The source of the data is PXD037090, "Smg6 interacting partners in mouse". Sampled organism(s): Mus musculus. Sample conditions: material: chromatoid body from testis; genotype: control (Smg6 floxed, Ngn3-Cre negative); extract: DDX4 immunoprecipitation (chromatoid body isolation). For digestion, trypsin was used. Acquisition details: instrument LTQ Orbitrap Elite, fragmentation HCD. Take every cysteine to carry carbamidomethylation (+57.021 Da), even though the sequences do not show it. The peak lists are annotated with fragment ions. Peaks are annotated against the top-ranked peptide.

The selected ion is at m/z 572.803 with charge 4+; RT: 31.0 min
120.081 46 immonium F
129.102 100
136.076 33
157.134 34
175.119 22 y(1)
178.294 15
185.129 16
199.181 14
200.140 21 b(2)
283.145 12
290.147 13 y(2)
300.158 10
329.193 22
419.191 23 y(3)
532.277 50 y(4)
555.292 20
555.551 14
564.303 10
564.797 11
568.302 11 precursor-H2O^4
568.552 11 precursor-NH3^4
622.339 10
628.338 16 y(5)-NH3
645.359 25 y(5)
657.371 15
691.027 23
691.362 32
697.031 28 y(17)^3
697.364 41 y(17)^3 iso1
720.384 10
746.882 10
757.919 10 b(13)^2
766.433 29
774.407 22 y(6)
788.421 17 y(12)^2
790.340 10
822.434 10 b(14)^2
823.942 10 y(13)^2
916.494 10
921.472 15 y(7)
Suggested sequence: AKEEALAHFEKLFEILEDR
Estimated confidence: almost certain
Mods: none
Calculated mass: 2287.1848 Da
Matched intensity: 46%
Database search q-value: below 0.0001
Protein match: E3 ubiquitin-protein ligase Trim36 (Trim36, Q80WG7)
Location: 295-313
Residues the ladder does not order: A1-K2, E3-L6, H8-L12